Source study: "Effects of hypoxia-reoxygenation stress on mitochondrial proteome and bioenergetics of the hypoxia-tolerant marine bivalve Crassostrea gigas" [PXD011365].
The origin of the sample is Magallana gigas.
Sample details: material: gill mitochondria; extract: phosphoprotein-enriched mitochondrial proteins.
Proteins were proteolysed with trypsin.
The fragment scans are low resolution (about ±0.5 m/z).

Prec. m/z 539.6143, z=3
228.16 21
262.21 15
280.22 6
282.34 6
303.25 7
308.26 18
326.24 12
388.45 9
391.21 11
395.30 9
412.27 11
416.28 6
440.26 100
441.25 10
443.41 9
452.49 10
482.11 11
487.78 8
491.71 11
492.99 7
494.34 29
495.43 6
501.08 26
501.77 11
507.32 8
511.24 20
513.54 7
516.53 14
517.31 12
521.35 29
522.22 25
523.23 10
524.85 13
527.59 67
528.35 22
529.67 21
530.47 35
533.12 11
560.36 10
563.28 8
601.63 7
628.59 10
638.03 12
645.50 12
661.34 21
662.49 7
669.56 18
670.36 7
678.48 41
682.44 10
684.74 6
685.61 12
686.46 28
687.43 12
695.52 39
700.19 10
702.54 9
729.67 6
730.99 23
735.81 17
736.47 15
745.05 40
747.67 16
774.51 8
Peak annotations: y2 +DK (262.21), y3 +E (391.21), y5 +TA (563.28), y5 2+ (282.34), y6 +H (700.19), y9 2+ +SNF (524.85), y11 2+ +LL (638.03), y12 2+ +D (695.52), y13 2+ +V (745.05), b2 +KV (228.16), b9 2+ (527.59), b12 2+ +TAE (678.48), b13 2+ or y13-H2O 2+ (735.81)
Peptide call: KVDLLSNFHTAEDK
Assignment confidence: firm
Chemical formula: C71H113N19O24 | Theoretical neutral mass: 1615.8206 Da | Backbone bonds with an ion: 8 of 13 | Neutral mass: 1615.821 Da